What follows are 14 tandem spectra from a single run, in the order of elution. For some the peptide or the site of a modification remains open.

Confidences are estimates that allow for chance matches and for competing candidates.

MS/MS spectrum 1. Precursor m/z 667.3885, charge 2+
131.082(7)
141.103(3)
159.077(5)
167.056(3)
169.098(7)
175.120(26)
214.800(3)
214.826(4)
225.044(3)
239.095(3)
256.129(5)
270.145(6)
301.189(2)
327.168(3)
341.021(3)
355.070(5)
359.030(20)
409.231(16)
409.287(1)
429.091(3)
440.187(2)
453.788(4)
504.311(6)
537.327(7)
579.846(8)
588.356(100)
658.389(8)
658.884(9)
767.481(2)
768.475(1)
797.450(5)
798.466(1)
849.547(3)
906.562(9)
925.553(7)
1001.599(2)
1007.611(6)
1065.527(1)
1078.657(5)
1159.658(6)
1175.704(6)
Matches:
* SAPATGGVK(me2)KPHR	strong, 85%
* something unlisted	very weak, 15%
Share of listed intensity explained: 82%
Cleavages seen: 8 of 12
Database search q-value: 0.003
Stretches of unproven order: S1-A2, G7-K9, P11-H12
Labelled peaks: y(1) = 175.120, y(3) = 409.231, y(4) = 537.327, y(7) = 849.547, y(8) = 906.562, y(8)++ = 453.788, y(9) = 1007.611, y(9)++ = 504.311, y(10) = 1078.657, y(11) = 1175.704, y(11)++ = 588.356, b(2) = 159.077, b(3) = 256.129, b(4) = 327.168, b(9) = 797.450, b(10) = 925.553, b(12) = 1159.658, y(11)-NH3++ = 579.846, a(2) = 131.082, precursor-H2O++ = 658.389, precursor-NH3++ = 658.884, internal AP-CO = 141.103, internal AP = 169.098, internal PAT = 270.145

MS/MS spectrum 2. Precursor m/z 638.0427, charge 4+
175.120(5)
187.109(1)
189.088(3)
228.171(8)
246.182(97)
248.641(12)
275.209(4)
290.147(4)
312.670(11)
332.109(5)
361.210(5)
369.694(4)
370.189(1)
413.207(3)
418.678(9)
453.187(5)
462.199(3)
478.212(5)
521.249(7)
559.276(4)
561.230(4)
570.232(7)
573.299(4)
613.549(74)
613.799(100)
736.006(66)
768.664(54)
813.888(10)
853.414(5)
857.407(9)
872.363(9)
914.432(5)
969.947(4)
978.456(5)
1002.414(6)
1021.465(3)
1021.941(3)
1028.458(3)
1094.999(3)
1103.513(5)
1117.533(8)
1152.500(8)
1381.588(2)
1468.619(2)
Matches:
* GRRGS(ph)QNSSEHRPPASSTSEDVK	strong, 85%
* something unlisted	very weak, 15%
Share of listed intensity explained: 81%
Cleavages seen: 8 of 22
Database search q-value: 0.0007
Stretches of unproven order: G1-S5, S9-E10, H11-R12, P13-E20, V22-K23
Labelled peaks: y(2) = 246.182, y(3) = 361.210, y(11) = 1117.533, y(11)++ = 559.276, y(15)++ = 813.888, y(16)++ = 857.407, y(17)++ = 914.432, y(18)++ = 978.456, b(7)++ = 418.678, b(8)++ = 462.199, b(10)++ = 570.232, b(12)+++ = 478.212, b(20)++ = 1094.999, b(21)++ = 1152.500, b(21)+++ = 768.664, y(2)-H2O = 228.171, y(18)-NH3++ = 969.947, b(5)-H3PO4++ = 248.641, b(6)-H3PO4++ = 312.670, b(7)-H3PO4++ = 369.694, b(8)-H3PO4++ = 413.207, b(8)-H2O++ = 453.187, b(10)-H3PO4++ = 521.249, b(10)-H2O++ = 561.230, b(19)-H2O++ = 1021.465, b(19)-NH3++ = 1021.941, b(21)-H3PO4++ = 1103.513, precursor-H3PO4++++ = 613.549, internal ST = 189.088, internal SED = 332.109, precursor-H3PO4++++ isotope = 613.799

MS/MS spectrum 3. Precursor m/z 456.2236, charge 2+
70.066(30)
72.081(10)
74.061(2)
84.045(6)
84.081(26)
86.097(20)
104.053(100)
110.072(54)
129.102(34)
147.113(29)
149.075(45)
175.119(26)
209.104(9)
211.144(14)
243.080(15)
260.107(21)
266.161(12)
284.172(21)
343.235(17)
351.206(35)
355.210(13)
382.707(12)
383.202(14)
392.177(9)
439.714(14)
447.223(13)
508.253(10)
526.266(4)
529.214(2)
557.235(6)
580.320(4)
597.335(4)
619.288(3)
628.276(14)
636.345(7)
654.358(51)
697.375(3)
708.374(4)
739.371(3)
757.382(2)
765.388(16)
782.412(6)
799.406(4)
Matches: unknown

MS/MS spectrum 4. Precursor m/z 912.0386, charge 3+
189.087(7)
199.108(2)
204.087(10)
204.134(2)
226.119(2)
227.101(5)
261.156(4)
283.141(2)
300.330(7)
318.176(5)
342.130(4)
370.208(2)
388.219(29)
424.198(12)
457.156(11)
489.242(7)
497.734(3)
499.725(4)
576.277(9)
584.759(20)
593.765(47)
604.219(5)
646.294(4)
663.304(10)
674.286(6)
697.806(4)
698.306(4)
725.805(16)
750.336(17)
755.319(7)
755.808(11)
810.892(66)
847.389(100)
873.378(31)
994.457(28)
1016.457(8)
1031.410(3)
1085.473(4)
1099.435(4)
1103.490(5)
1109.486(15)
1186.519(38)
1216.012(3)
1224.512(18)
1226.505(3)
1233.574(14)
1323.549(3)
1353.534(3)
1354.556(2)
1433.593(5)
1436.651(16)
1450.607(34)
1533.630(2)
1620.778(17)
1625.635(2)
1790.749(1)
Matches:
* TSGSGFHREGST(ph)PEDDFPSSSGNGNK	moderate, 75%
* TSGSGFHREGS(ph)TPEDDFPSSSGNGNK	very weak, 5%
* something unlisted	very weak, 20%
Taxon: Mus musculus
Labelled peaks, assuming the first: y(2) = 261.156, y(3) = 318.176, y(5) = 489.242, y(6) = 576.277, y(7) = 663.304, y(8) = 750.336, y(9) = 847.389, y(9)++ = 424.198, y(10) = 994.457, y(10)++ = 497.734, y(11) = 1109.486, y(12) = 1224.512, y(14) = 1450.607, y(14)++ = 725.805, y(20)++ = 1099.435, b(2) = 189.087, b(7) = 674.286, b(10) = 1016.457, b(11) = 1103.490, b(14)++ = 755.808, b(15) = 1625.635, y(14)-NH3 = 1433.593, y(15)-H3PO4 = 1533.630, b(10)-H2O++ = 499.725, b(11)-H2O = 1085.473, b(12)-H3PO4 = 1186.519, b(12)-H3PO4++ = 593.765, a(7) = 646.294, internal PE-CO = 199.108, internal PE = 227.101, internal PED = 342.130, internal PEDD = 457.156

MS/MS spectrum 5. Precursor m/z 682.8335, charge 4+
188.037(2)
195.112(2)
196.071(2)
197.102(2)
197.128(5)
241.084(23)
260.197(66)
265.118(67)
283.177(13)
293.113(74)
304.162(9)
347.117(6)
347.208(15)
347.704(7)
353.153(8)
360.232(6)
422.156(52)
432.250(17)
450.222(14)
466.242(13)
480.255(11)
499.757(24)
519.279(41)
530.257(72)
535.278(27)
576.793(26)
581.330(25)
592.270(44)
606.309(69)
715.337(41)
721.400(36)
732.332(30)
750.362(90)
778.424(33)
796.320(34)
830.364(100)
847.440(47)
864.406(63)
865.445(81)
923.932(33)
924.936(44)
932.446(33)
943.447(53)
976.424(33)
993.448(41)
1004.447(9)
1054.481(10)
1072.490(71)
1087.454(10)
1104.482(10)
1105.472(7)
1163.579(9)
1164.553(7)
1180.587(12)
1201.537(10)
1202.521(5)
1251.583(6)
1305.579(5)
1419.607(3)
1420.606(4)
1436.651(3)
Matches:
* AALSHQLGSPSNKDSLQENGSSSGDLK selected as M+1	weak, 50%
* AALSHQLGSPSN(deam)KDSLQENGSSSGDLK	very weak, 25%
* AALSHQLGSPSNKDSLQ(deam)ENGSSSGDLK	very weak, 10%
* something unlisted	very weak, 15%
Taxon: Mus musculus
Labelled peaks, assuming the first: y(2) = 260.197, y(4) = 432.250, y(5) = 519.279, y(6) = 606.309, y(8) = 750.362, y(9) = 864.406, y(10) = 993.448, y(14) = 1436.651, b(5) = 480.255, b(7) = 721.400, b(8) = 778.424, b(9) = 865.445, b(12) = 1163.579, y(10)-NH3 = 976.424, y(11)-NH3 = 1104.482, b(9)-H2O = 847.440, internal SSGD = 347.117, internal LSHQ = 466.242

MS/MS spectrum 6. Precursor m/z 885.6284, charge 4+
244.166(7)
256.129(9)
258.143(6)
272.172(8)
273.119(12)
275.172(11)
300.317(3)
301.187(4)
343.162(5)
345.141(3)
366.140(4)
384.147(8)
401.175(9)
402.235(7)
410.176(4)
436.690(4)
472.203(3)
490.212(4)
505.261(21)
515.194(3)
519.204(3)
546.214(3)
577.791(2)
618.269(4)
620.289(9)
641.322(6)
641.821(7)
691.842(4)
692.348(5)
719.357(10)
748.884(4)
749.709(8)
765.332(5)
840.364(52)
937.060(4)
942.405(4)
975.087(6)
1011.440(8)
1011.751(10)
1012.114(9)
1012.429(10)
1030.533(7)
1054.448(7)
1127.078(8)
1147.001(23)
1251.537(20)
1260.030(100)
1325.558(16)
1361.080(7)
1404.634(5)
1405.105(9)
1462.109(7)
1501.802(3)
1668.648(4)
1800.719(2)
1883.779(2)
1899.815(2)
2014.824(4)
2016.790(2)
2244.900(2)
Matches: unidentified

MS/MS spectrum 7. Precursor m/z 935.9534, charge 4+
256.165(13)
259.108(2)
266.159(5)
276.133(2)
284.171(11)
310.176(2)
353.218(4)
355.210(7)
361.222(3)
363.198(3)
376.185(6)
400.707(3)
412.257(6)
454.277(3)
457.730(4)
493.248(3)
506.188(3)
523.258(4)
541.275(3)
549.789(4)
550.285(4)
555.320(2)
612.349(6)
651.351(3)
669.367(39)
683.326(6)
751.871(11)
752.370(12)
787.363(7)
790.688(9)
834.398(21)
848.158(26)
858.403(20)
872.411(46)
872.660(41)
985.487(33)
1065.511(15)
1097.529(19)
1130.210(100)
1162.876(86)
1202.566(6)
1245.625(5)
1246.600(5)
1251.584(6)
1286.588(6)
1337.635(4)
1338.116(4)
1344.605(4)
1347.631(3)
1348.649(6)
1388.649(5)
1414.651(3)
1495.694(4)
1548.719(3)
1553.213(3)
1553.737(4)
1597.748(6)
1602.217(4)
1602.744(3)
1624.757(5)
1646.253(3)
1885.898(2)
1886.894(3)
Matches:
* AAIPPPVYEEPDRPRS(ph)PTGPSNSFLANMGGTVAHK	weak, 50%
* AAIPPPVYEEPDRPRSPTGPS(ph)NSFLANMGGTVAHK	very weak, 10%
* AAIPPPVYEEPDRPRSPTGPSNS(ph)FLANMGGTVAHK	very weak, 10%
* something unlisted	very weak, 30%
Labelled peaks, assuming the first: y(2) = 284.171, y(3) = 355.210, y(4) = 454.277, y(5) = 555.320, y(6) = 612.349, y(7) = 669.367, y(8)++ = 400.707, y(9)++ = 457.730, y(10) = 985.487, y(10)++ = 493.248, y(11)++ = 549.789, y(12) = 1245.625, y(19) = 1885.898, y(25)++ = 1337.635, y(29)++ = 1597.748, y(29)+++ = 1065.511, y(30)++ = 1646.253, y(31)+++ = 1130.210, b(3) = 256.165, b(4) = 353.218, y(2)-H2O = 266.159, y(7)-H2O = 651.351, y(11)-NH3++ = 541.275, y(19) isotope = 1886.894

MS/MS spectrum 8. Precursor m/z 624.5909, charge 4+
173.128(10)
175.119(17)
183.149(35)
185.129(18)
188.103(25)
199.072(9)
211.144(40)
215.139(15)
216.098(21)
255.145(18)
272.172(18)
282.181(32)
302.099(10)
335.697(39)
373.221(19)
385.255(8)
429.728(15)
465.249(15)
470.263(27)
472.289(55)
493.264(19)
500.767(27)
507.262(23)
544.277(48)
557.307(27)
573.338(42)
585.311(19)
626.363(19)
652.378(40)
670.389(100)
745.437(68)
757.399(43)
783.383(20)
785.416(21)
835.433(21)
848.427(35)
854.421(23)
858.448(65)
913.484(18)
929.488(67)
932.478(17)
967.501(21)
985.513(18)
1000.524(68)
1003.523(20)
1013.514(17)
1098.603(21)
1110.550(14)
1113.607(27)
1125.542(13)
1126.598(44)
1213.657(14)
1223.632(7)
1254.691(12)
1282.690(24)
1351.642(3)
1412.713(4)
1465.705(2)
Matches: no reliable match

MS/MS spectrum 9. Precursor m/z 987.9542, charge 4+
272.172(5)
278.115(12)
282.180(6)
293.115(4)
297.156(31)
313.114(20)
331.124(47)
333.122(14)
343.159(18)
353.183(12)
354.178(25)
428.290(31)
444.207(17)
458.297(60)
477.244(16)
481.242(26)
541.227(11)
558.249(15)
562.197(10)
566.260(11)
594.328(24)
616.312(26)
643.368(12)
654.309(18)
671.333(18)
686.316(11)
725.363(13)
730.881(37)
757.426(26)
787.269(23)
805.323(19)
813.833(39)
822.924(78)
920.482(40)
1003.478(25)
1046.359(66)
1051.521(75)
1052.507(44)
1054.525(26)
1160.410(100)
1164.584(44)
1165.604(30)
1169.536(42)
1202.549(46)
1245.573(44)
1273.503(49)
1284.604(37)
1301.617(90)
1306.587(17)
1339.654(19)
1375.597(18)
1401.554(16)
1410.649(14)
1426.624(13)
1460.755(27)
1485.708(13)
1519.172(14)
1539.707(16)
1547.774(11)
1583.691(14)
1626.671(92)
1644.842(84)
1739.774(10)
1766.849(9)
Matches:
* NTDLNLLEWTHYSMKPHEIPQQLNGSD(-h2o)CGM(ox)FTCK	very weak, 15%
* NTDLNLLEWTHYSMKPHEIPQQLNGS(-h2o)DCGM(ox)FTCK	very weak, 15%
* NTDLNLLEWTHYSMKPHEIPQQLNGSDCGM(ox)FT(-h2o)CK	very weak, 10%
* something unlisted	weak, 60%
Labelled peaks, assuming the first: y(10) = 1046.359, y(11) = 1160.410, y(12) = 1273.503, y(13) = 1401.554, y(15) = 1626.671, y(15)++ = 813.833, y(16) = 1739.774, y(23)++ = 1306.587, b(3) = 331.124, b(4) = 444.207, b(5) = 558.249, b(6) = 671.333, y(15)-NH3++ = 805.323, b(3)-H2O = 313.114, b(5)-NH3 = 541.227, b(6)-NH3 = 654.309, internal DLN = 343.159, internal PQQ = 354.178, internal PHEI = 477.244

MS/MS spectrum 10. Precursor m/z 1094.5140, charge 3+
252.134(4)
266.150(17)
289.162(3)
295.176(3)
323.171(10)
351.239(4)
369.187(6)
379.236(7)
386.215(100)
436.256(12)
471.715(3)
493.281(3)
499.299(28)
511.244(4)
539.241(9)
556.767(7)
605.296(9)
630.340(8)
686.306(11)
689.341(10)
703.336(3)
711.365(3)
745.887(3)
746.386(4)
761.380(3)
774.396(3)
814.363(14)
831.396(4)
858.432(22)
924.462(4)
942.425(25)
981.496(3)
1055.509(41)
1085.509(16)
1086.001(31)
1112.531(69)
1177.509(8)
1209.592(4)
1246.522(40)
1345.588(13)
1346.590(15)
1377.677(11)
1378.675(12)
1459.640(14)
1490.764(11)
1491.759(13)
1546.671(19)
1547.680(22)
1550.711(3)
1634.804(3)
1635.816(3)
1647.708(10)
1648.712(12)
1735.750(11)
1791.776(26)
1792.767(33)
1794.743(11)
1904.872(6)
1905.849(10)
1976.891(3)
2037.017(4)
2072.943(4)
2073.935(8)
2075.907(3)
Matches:
* AGMAAHFQQLGPPALGSTSNVCP(ox)S(-h2o)CPMMLPNR	moderate, 80%
* AGMAAHFQQLGPPALGSTSNVCPS(-h2o)CPM(ox)MLPNR	very weak, 5%
Taxon: Mus musculus
Labelled peaks, assuming the first: y(2) = 289.162, y(3) = 386.215, y(4) = 499.299, y(5) = 630.340, y(6) = 761.380, y(7) = 858.432, y(11) = 1246.522, y(12) = 1345.588, y(13) = 1459.640, y(14) = 1546.671, y(15) = 1647.708, y(17) = 1791.776, y(18) = 1904.872, y(20) = 2072.943, y(21)++ = 1085.509, b(6) = 539.241, b(7) = 686.306, b(8) = 814.363, b(9) = 942.425, b(9)++ = 471.715, b(10) = 1055.509, b(11) = 1112.531, b(11)++ = 556.767, b(12) = 1209.592, b(12)++ = 605.296, b(14) = 1377.677, b(14)++ = 689.341, b(15) = 1490.764, b(15)++ = 745.887, b(16)++ = 774.396, b(17) = 1634.804, y(3)-NH3 = 369.187, a(6) = 511.244, internal GPP = 252.134, internal PPA = 266.150, internal GPPA = 323.171, internal PPAL = 379.236, internal PPALG = 436.256, b(15)++ isotope = 746.386, y(21)++ isotope = 1086.001, y(12) isotope = 1346.590, b(14) isotope = 1378.675, b(15) isotope = 1491.759, y(14) isotope = 1547.680, b(17) isotope = 1635.816, y(15) isotope = 1648.712, y(17) isotope = 1792.767, y(20) isotope = 2073.935

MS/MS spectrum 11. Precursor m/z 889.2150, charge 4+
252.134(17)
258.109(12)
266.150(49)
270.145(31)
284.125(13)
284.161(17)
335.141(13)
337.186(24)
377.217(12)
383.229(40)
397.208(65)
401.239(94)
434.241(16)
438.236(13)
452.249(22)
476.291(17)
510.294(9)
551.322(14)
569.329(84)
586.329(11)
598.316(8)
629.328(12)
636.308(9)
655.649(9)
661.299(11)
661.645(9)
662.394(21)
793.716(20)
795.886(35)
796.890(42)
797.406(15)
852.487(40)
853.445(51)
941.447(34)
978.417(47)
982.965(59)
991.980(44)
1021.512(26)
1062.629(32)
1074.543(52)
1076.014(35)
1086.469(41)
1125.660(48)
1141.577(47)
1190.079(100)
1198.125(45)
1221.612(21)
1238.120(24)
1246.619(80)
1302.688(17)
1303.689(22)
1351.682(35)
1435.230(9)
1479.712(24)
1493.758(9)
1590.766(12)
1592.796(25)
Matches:
* LEQLDHRKPS(ph)PTQAAETPALDLPLPSVPAPATL	weak, 60%
* LEQLDHRKPSPT(ph)QAAETPALDLPLPSVPAPATL	very weak, 5%
* something unlisted	very weak, 35%
Labelled peaks, assuming the first: y(4) = 401.239, y(6) = 569.329, y(9) = 852.487, y(11) = 1062.629, b(16)++ = 941.447, b(17)++ = 991.980, b(17)+++ = 661.645, b(19)++ = 1076.014, b(21)++ = 1190.079, b(21)+++ = 793.716, b(22)++ = 1246.619, b(24)++ = 1351.682, b(32)+++ = 1141.577, y(4)-H2O = 383.229, y(6)-H2O = 551.322, b(13)-H2O++ = 796.890, b(17)-H2O++ = 982.965, b(22)-NH3++ = 1238.120, b(24)-H3PO4++ = 1302.688, b(26)-NH3++ = 1435.230, internal TPA-H2O = 252.134, internal EQ = 258.109, internal PAP = 266.150, internal TPA = 270.145, internal PSV = 284.161, internal PAPA = 337.186, internal PALD = 397.208, internal PAPAT = 438.236, internal PSVPA = 452.249, internal PALDL = 510.294

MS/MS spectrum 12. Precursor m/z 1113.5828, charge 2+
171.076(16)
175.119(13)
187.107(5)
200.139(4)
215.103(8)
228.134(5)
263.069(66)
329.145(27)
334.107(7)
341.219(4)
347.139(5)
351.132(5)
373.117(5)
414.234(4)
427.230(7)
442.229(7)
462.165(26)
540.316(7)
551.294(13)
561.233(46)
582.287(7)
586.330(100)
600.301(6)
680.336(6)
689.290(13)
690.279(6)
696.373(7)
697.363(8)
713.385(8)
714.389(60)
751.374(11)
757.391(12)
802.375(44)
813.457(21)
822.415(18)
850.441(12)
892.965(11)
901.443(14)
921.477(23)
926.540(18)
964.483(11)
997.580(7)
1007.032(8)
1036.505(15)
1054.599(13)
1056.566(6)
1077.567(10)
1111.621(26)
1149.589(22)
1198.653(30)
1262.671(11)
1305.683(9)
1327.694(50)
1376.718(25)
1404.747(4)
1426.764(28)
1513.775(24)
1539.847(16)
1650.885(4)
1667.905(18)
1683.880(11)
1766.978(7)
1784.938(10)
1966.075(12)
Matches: no reliable match

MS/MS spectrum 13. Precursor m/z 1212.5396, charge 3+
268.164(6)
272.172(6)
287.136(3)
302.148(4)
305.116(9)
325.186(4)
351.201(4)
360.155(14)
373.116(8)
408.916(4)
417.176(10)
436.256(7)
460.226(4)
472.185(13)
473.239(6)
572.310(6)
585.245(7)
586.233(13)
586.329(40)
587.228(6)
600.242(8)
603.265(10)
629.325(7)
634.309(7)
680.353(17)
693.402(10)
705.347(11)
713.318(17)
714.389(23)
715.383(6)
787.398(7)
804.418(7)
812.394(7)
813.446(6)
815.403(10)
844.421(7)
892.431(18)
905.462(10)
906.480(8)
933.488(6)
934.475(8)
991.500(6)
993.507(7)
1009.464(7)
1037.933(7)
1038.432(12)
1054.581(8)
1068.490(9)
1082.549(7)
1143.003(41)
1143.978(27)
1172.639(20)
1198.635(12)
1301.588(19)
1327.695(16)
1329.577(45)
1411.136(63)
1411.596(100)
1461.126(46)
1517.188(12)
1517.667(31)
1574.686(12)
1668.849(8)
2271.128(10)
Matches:
* WGPFDLVYGSTQPLGS(-h2o)SCDRCPGWYM(ox)FQFHR	very weak, 10%
* WGPFDLVYGSTQPLGSSCD(-h2o)RCPGWYM(ox)FQFHR	very weak, 10%
* WGPFDLVYGSTQPLGSS(-h2o)CDRCPGWYM(ox)FQFHR	very weak, 10%
* something unlisted	moderate, 70%
Labelled peaks, assuming the first: y(17)++ = 1037.933, y(19)++ = 1143.003, y(23)++ = 1329.577, y(26)++ = 1517.188, y(27)++ = 1574.686, b(5) = 603.265, b(7) = 815.403, b(5)-H2O = 585.245, y(17)++ isotope = 1038.432

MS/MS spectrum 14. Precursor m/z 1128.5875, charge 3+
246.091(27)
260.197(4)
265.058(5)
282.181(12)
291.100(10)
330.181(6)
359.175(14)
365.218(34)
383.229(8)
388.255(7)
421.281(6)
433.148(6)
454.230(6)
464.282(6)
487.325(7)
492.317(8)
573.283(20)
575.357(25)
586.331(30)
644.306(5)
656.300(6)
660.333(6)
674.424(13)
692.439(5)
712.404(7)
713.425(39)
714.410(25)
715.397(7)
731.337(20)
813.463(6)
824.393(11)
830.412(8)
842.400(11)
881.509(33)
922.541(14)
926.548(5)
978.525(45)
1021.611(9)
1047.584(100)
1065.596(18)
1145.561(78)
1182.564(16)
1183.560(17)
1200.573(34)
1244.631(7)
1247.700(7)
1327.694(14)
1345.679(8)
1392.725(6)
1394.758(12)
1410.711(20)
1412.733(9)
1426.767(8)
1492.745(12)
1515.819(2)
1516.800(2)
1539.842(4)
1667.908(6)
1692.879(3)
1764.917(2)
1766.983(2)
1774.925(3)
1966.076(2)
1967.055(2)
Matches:
* MNIPSTSPWSVPLPLATVFTVPS(ph)PAPEVQLK	very strong, 99%
Share of listed intensity explained: 66%
Cleavages seen: 15 of 30
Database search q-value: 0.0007
Taxon: Mus musculus
Stretches of unproven order: M1-N2, P4-T6, P8-V11, P12-L13, P14-V18, P22-S23, P24-A25, P26-E27, L30-K31
Labelled peaks: y(2) = 260.197, y(3) = 388.255, y(4) = 487.325, y(6) = 713.425, y(8) = 881.509, y(10) = 1145.561, y(10)++ = 573.283, y(11) = 1244.631, y(12) = 1345.679, y(13) = 1492.745, b(2) = 246.091, b(3) = 359.175, b(6) = 644.306, b(7) = 731.337, b(11) = 1200.573, b(13) = 1410.711, y(10)-H3PO4 = 1047.584, y(12)-H3PO4 = 1247.700, y(13)-H3PO4 = 1394.758, y(18)-H2O++ = 978.525, y(26)-NH3++ = 1412.733, b(11)-H2O = 1182.564, b(17)-H2O = 1774.925, internal PS(ph) = 265.058, internal PLA = 282.181, internal PLAT = 383.229, internal PLPL = 421.281, internal PS(ph)PA = 433.148, internal PEVQ = 454.230, internal PLPLA = 492.317, internal PSTSPW = 656.300, b(11)-H2O isotope = 1183.560

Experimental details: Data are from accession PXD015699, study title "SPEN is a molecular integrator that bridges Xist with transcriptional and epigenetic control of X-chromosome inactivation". Source organism: Mus musculus. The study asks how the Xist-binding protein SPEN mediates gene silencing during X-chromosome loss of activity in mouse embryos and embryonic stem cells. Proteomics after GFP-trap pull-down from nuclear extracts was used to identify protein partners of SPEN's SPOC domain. Conditions of this sample: material: nuclear extract; extract: GFP-trap immunoprecipitate. Cleavage enzyme: trypsin. Spectra were acquired by HCD fragmentation; the instrument was Q Exactive HF-X.